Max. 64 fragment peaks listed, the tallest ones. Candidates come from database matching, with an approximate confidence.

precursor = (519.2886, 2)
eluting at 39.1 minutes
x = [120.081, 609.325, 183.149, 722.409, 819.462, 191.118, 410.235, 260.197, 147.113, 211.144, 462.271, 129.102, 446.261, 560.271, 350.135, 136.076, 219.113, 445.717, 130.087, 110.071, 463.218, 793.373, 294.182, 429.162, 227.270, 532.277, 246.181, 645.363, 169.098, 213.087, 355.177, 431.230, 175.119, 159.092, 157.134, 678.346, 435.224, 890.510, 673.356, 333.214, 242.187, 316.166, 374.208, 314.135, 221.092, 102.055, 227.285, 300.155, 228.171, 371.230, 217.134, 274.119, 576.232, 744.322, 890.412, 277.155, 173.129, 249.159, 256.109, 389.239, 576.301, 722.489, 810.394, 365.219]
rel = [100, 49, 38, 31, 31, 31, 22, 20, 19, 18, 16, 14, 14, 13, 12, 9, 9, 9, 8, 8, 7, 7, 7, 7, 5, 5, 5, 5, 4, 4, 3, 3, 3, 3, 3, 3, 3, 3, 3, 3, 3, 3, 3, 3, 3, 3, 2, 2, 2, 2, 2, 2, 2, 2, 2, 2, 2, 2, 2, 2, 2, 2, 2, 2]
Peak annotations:
147.113  y1
260.197  y2
389.239  y3
446.261  y4
609.325  y5
722.409  y6
819.462  y7
410.235  y7^2
219.113  b2
316.166  b3
129.102  y1-18
130.087  y1-17
242.187  y2-18
371.230  y3-18
191.118  a2
169.098  internal-AP
183.149  internal-PL-28
211.144  internal-PL
221.092  internal-YG
249.159  internal-LY-28
277.155  internal-LY
300.155  internal-GEL
350.135  internal-YGE
374.208  internal-PLY
431.230  internal-PLYG
463.218  internal-LYGE
560.271  internal-PLYGE
673.356  internal-PLYGEL
102.055  imm E
120.081  imm F
136.076  imm Y
Proposed peptides:
  FAPLYGELK [0.99]
Modified residues: none | Elemental formula: C51H76N10O13 | Matched intensity: 79% | Backbone bonds with an ion: 7 of 8 | Measured neutral mass: 1036.563 Da

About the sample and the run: The protease here was trypsin. The fragmentation method was HCD.